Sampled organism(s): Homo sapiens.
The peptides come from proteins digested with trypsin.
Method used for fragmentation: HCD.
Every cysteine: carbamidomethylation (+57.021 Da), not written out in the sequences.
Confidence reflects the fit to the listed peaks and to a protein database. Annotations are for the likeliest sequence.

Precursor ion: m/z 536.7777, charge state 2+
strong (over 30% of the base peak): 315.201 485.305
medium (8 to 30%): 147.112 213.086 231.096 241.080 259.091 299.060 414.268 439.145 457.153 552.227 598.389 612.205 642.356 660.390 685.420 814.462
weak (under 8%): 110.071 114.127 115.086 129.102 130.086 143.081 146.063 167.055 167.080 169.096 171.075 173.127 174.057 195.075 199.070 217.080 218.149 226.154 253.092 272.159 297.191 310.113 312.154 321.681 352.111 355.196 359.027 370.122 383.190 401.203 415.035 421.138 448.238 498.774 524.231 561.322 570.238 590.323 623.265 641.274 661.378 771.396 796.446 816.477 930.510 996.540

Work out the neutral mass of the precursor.
The m/z less the proton mass (1.00728), all multiplied by 2, is 1071.541 Da.

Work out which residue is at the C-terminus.
K, that is, lysine.

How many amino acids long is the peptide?
10 residues long.

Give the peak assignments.
147.112: y1
218.149: y2
315.201: y3
414.268: y4
485.305: y5
598.389: y6
685.420: y7
814.462: y8
259.091: b2
129.102: y1-H2O
130.086: y1-NH3
297.191: y3-H2O
796.446: y8-H2O
241.080: b2-H2O
370.122: b3-H2O
457.153: b4-H2O
570.238: b5-H2O
641.274: b6-H2O
231.096: a2
169.096: internal PA
199.070: internal ES-H2O
217.080: internal ES
272.159: internal SLA
401.203: internal ESLA

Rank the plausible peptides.
EEESLAVPAK
Estimated confidence: 0.99

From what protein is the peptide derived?
Uncharacterized protein C19orf47 (C19orf47, Q8N9M1), residues 190 to 199.